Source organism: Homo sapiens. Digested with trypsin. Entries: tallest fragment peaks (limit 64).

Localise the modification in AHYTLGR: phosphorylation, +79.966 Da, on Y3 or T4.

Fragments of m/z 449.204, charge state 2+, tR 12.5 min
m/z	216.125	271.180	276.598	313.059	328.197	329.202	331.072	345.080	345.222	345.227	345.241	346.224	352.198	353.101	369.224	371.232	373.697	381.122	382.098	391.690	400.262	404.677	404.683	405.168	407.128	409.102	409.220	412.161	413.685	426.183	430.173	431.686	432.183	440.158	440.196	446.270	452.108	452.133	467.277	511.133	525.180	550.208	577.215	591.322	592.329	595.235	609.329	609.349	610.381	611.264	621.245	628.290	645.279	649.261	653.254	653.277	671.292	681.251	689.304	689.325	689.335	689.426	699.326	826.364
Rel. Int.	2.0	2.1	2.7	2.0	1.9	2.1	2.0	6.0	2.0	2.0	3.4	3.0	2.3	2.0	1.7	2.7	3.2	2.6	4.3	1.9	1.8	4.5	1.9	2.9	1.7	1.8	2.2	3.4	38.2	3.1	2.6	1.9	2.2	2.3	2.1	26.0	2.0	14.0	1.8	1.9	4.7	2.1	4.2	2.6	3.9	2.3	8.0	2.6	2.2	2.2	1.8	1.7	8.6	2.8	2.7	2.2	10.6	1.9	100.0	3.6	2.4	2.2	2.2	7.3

The site that agrees with y4 at 446.270 and b3 at 452.133 is Y3 and not T4. It is on Y3, making the peptide AHY[Phospho]TLGR.

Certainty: 0.98
Annotated peaks: y3-NH3 (328.197), y3 (345.227), y6-H2O 2+ (404.677), y6-NH3 2+ (405.168), y6 2+ (413.685), p-H2O 2+ (440.196), y4 (446.270), b3 (452.133), y5-H2O (671.292), y5 (689.304), y6 (826.364)